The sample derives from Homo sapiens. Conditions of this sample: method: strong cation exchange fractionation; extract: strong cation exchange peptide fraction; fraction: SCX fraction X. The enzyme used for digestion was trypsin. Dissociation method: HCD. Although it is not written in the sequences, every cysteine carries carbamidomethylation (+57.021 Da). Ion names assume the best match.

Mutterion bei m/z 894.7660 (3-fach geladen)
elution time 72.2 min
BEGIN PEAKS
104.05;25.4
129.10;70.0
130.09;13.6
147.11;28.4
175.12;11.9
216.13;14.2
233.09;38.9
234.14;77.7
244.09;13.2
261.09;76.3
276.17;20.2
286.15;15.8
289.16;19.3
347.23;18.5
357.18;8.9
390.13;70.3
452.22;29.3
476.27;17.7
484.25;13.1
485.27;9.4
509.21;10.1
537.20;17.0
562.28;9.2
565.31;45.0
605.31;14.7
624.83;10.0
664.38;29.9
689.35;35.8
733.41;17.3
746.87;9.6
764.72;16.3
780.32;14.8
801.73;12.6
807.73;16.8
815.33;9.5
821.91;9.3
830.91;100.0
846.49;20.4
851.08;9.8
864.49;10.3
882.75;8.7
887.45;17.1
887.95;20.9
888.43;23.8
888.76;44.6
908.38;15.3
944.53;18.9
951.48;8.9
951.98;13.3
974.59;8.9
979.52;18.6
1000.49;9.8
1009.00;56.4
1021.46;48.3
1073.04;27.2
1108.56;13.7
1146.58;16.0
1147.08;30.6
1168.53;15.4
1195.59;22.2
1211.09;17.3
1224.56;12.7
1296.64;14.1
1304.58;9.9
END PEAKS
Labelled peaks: 147.11 (y1 +K) | 234.14 (y2 +S) | 347.23 (y3 +I) | 476.27 (y4 +E) | 605.31 (y5 +E) | 733.41 (y6 +K) | 846.49 (y7 +L) | 974.59 (y8 +K) | 624.83 (y10++ +CN) | 689.35 (y11++ +E) | 746.87 (y12++ +D) | 830.91 (y14++ +PA) | 887.45 (y15++ +L) | 951.48 (y16++ +Q) | 1009.00 (y17++ +D) | 1073.04 (y18++ +K) | 1146.58 (y19++ +F) | 764.72 (y19+++) | 1211.09 (y20++ +E) | 807.73 (y20+++) | 261.09 (b2 +ME) | 390.13 (b3 +E) | 537.20 (b4 +F) | 780.32 (b6 +KD) | 908.38 (b7 +Q) | 1021.46 (b8 +L) | 1304.58 (b11 +PAD) | 1224.56 (b20++) | 129.10 (y1-H2O) | 130.09 (y1-NH3) | 216.13 (y2-H2O) | 821.91 (y14-H2O++) | 1000.49 (y17-NH3++) | 233.09 (a2) | 509.21 (a4) | 888.43 (precursor-H2O+++) | 888.76 (precursor-NH3+++) | 244.09 (internal-DQ) | 276.17 (internal-FK) | 357.18 (internal-DQL) | 485.27 (internal-KDQL) | 104.05 (imm M) | 887.95 (y15++ isotope) | 951.98 (y16++ isotope) | 1147.08 (y19++ isotope)
Assignment: MEEFKDQLPADECNKLKEEISK with an M+1 precursor
Reliability: 0.90
Modified residues: only the fixed ones; Formula: C114H185N29O41S2; Calculated mass: 2680.2724 Da; Intensity explained: 78%; Neutral mass: 2681.276 Da (M+1 peak); Order not shown by the fragments: M1-E2, P9-A10, C13-N14